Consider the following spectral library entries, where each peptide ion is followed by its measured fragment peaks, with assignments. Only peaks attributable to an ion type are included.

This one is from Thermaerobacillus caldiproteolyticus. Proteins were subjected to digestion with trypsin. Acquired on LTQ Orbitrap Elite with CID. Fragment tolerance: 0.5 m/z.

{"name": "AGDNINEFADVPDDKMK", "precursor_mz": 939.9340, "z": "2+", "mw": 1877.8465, "mz": [1473.7, 1409.7, 1408.7, 1358.6, 1295.8, 1294.7, 1166.8, 1165.6, 1146.5, 1130.5, 1129.5, 1128.5, 1048.5, 1047.5, 1031.5, 1030.5, 1029.4, 1019.6, 1018.5, 948.5, 947.4, 916.5, 915.4, 876.1, 861.3, 844.4, 833.4, 832.4, 818.7, 814.4, 734.3, 733.4, 715.3, 714.3, 696.3, 583.2, 521.3, 471.2, 406.1], "abundance": [37, 179, 229, 37, 71, 89, 167, 314, 259, 70, 177, 89, 108, 270, 45, 76, 46, 81, 235, 44, 83, 45, 78, 98, 52, 73, 212, 588, 255, 61, 281, 999, 131, 59, 185, 149, 158, 89, 88], "ion": ["b14", "y12 13C", "y12", "b13", "y11 13C", "y11", "y10 13C", "y10", "b11", "b11-NH3 13C", "b11-NH3", "b11-H2O", "b10 13C", "b10", "b10-NH3 13C", "b10-NH3", "b10-H2O", "y9 13C", "y9", "y8 13C", "y8", "b9-NH3 13C", "b9-NH3", "y15^2", "b8", "b8-NH3", "y7 13C", "y7", "y14^2", "y7-H2O", "y6 13C", "y6", "y6-H2O", "b7", "b7-H2O", "y10^2", "y4", "b5", "y3"]}
Estimated confidence: 99%

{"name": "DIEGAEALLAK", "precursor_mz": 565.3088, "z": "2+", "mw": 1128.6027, "mz": [984.6, 983.5, 913.5, 912.5, 902.5, 901.5, 883.5, 800.4, 799.4, 773.5, 772.5, 716.6, 715.5, 687.4, 686.3, 645.4, 644.4, 615.3, 556.4, 516.3, 515.4, 507.8, 487.2, 486.2, 468.2, 458.2, 451.2, 444.3, 416.3, 415.2, 397.2, 387.2, 359.3, 358.2, 340.1, 331.2, 229.1, 218.1, 201.1], "abundance": [51, 115, 48, 134, 330, 999, 27, 50, 90, 209, 751, 20, 103, 19, 70, 65, 287, 91, 210, 44, 179, 97, 23, 154, 43, 49, 157, 97, 63, 320, 38, 108, 17, 130, 21, 162, 330, 105, 450], "ion": ["b10 13C", "b10", "b9 13C", "b9", "y9 13C", "y9", "y9-H2O", "b8 13C", "b8", "y8 13C", "y8", "y7 13C", "y7", "b7 13C", "b7", "y6 13C", "y6", "b6", "parent-H2O^2", "y5 13C", "y5", "y10^2", "b5 13C", "b5", "b5-H2O", "a5", "y9^2", "y4", "b4 13C", "b4", "b4-H2O", "a4", "b3 13C", "b3", "b3-H2O", "y3", "b2", "y2", "a2"]}
Estimated confidence: 99%

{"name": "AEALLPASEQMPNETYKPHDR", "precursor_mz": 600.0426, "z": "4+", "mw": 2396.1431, "mz": [815.4, 758.5, 694.6, 672.1, 634.3, 629.0, 524.2, 499.2, 498.2, 385.1, 201.1], "abundance": [160, 220, 119, 357, 999, 318, 23, 45, 124, 74, 46], "ion": ["y6", "y12^2", "y11^2", "y17^3", "y16^3", "y10^2", "y4", "b5 13C", "b5", "b4", "b2"]}
Estimated confidence: 99%

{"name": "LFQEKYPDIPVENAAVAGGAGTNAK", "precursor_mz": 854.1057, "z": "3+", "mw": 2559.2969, "mz": [1426.8, 1230.7, 1207.9, 1172.5, 1135.8, 1134.8, 1115.0, 1101.7, 1064.6, 1036.1, 1021.5, 987.7, 971.9, 943.4, 917.7, 916.5, 907.9, 876.9, 846.7, 845.6, 822.9, 810.5, 809.5, 787.6, 747.6, 746.4, 713.9, 681.8, 676.5, 675.4, 619.5, 618.5, 561.3, 518.4, 490.4, 433.3, 332.3], "abundance": [49, 54, 134, 82, 174, 327, 105, 58, 42, 89, 133, 51, 81, 189, 101, 344, 141, 92, 75, 325, 256, 71, 180, 73, 233, 644, 183, 107, 327, 999, 76, 316, 76, 55, 172, 65, 40], "ion": ["y16", "y14", "b24^2", "b23^2", "b9 13C", "b9", "b22^2", "y13", "b21^2", "b20^2", "b8", "y12", "b18^2", "b17^2", "y11 13C", "y11", "b16^2", "y19^2", "y10 13C", "y10", "b14^2", "b6 13C", "b6", "b13^2", "y9 13C", "y9", "y16^2", "y21^3", "y8 13C", "y8", "y7 13C", "y7", "y6", "b4", "y5", "y4", "y3"]}
Estimated confidence: 99%

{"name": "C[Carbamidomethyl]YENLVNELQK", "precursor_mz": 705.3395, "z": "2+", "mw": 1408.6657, "mz": [1264.6, 1263.7, 1135.7, 1087.7, 1086.7, 1069.7, 1005.5, 957.6, 843.5, 779.4, 762.4, 731.4, 730.4, 696.4, 681.4, 680.4, 664.3, 663.4, 632.4, 631.4, 614.4, 567.3, 549.2, 517.3, 453.1, 388.2, 324.1, 296.1], "abundance": [118, 164, 102, 233, 379, 87, 85, 228, 237, 248, 193, 208, 810, 999, 155, 367, 139, 276, 286, 824, 97, 74, 76, 235, 183, 139, 201, 146], "ion": ["b10 13C", "b10", "b9", "y9 13C", "y9", "y9-NH3", "b8-NH3", "y8", "y7", "b6", "b6-NH3", "y6 13C", "y6", "parent-H2O^2", "b5 13C", "b5", "b5-NH3 13C", "b5-NH3", "y5 13C", "y5", "y5-NH3", "b4", "b4-H2O", "y4", "b3", "y3", "b2", "a2"]}
Estimated confidence: 99%

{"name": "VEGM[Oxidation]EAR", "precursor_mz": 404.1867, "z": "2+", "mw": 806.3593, "mz": [709.2, 708.3, 580.2, 579.2, 522.2, 505.2, 504.2, 395.1, 376.2, 375.1, 358.1, 286.1, 246.1, 229.0, 201.0, 175.0], "abundance": [31, 105, 210, 999, 20, 11, 33, 527, 18, 56, 25, 24, 64, 326, 263, 96], "ion": ["y6 13C", "y6", "y5 13C", "y5", "y4", "y4-H2O 13C", "y4-H2O", "parent-H2O^2", "y3 13C", "y3", "y3-NH3", "b3", "y2", "b2", "a2", "y1"]}
Estimated confidence: 99%